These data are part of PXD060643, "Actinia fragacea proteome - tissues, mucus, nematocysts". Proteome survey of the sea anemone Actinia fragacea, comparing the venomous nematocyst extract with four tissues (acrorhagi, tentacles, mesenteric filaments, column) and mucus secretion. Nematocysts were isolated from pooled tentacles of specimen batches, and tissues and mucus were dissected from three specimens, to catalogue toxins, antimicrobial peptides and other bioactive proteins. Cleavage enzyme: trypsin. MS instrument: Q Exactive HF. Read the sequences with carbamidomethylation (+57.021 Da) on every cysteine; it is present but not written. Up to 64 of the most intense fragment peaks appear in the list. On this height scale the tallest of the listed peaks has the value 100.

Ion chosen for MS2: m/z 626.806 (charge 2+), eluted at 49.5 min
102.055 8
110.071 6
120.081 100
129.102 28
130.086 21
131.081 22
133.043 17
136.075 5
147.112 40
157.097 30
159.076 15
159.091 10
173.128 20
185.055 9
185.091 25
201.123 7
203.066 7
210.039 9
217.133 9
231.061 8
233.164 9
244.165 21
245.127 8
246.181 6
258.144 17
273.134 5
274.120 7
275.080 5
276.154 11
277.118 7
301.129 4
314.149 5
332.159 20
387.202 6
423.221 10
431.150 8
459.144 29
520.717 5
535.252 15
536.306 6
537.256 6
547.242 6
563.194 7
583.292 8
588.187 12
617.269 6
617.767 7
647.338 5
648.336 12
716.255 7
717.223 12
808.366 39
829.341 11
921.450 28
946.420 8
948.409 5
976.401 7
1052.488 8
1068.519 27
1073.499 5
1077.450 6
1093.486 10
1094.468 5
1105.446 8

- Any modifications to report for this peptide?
  None to report.

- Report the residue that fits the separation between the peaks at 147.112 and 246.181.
  Peak-to-peak difference 99.069; matches valine (V), residue mass 99.068.

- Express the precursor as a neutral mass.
  By the relation M = (m/z − 1.00728) × 2, M is 1251.597 Da.

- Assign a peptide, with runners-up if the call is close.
  SPFLCICEVK
Assignment confidence: secure
Lower-ranked matches: nothing close

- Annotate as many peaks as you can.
  120.081 immonium F
147.112 y1
808.366 y6
157.097 a2
129.102 y1-H2O
921.450 y7
1068.519 y8
185.091 b2
130.086 y1-NH3
332.159 b3
133.043 immonium C(cam)
535.252 y4
648.336 y5
217.133 internal PF-CO
245.127 internal PF
583.292 y9 2+
102.055 immonium E
274.120 internal LC
563.194 internal CICE
387.202 internal LCI
246.181 y2
314.149 b3-H2O

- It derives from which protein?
  Adipose-secreted signaling protein (LOC116304549, A0A6P8IVK1, Actinia tenebrosa), residues 78 to 87.

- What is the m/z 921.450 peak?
  m/z 921.450 is assigned as y7, that is, the last 7 residues (LCICEVK), charge 1+.

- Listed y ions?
  y1, y2, y4, y5, y6, y7, y8 and y9.

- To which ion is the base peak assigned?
  Peak at m/z 120.081, assigned immonium F: the immonium ion of phenylalanine.